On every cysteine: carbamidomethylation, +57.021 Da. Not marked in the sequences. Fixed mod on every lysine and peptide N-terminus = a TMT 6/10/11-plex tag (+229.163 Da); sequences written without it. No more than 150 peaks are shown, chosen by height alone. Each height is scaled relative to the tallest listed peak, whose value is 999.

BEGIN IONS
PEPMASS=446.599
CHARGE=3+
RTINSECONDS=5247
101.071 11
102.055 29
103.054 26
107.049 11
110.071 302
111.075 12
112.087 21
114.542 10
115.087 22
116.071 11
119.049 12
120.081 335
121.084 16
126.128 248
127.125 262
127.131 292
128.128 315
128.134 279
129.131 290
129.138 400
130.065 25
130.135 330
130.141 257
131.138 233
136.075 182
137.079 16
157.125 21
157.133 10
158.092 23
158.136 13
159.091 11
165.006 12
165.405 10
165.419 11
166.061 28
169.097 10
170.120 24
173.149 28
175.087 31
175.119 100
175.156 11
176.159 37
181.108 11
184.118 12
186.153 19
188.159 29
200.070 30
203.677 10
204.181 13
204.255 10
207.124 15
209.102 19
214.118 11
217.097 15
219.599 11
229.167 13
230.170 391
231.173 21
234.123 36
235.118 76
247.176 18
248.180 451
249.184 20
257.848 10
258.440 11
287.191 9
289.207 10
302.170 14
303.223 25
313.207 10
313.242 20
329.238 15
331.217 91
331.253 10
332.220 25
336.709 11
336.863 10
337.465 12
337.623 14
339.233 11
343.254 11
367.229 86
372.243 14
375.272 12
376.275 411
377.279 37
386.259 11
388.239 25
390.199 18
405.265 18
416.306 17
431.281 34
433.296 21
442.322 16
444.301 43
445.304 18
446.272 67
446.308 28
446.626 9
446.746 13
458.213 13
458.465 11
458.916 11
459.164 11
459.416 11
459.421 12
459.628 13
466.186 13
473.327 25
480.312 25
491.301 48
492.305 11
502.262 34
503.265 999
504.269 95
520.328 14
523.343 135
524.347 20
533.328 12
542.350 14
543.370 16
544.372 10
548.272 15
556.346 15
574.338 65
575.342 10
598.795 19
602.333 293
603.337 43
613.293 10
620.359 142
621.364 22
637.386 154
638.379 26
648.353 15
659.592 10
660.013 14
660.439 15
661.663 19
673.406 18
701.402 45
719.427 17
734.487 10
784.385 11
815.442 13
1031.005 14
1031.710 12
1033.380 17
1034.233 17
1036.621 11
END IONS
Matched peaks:
m/z 120.081: F immonium
m/z 121.084: F immonium iso1
m/z 126.128: reporter
m/z 127.125: reporter
m/z 127.131: reporter
m/z 128.128: reporter
m/z 128.134: reporter
m/z 129.131: reporter
m/z 129.138: reporter
m/z 130.135: reporter
m/z 130.141: reporter
m/z 131.138: reporter
m/z 214.118: int. VN
m/z 230.170: whole tag
m/z 231.173: whole tag iso1
m/z 303.223: a1
m/z 331.217: b1
m/z 332.220: b1 iso1
m/z 376.275: y1
m/z 377.279: y1 iso1
m/z 388.239: b2
m/z 503.265: b3
m/z 504.269: b3 iso1
m/z 523.343: y2
m/z 524.347: y2 iso1
m/z 574.338: a4
m/z 575.342: a4 iso1
m/z 602.333: b4
m/z 603.337: b4 iso1
m/z 620.359: y3-NH3
m/z 621.364: y3-NH3 iso1
m/z 637.386: y3
m/z 673.406: a5
m/z 701.402: b5
m/z 719.427: y4-NH3
m/z 815.442: b6
Rank 1: TGDVVNFK
Confidence: very strong, 99%
PTMs: only the fixed ones | Elemental formula: C55[13C]8H102N12[15N]2O17 | Calculated mass: 1336.7756 Da | Share of listed intensity explained: 68% | Backbone bonds with an ion: 7 of 7 | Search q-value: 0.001 | Protein match: Integrin alpha-1 (Itga1, Q3V3R4) | Species: Mus musculus | Precursor neutral mass: 1336.775 Da | Residues whose order the peaks leave open: none

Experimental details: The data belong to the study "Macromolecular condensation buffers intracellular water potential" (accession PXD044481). organism=Mus musculus. Conditions of this sample: material: primary lung fibroblasts; tmt channels: control, hypoosmotic, hyperosmotic, low temperature, high temperature (duplicates) mixed in one run. The enzyme used for digestion was trypsin. Precursors were fragmented using HCD; instrument: Q Exactive.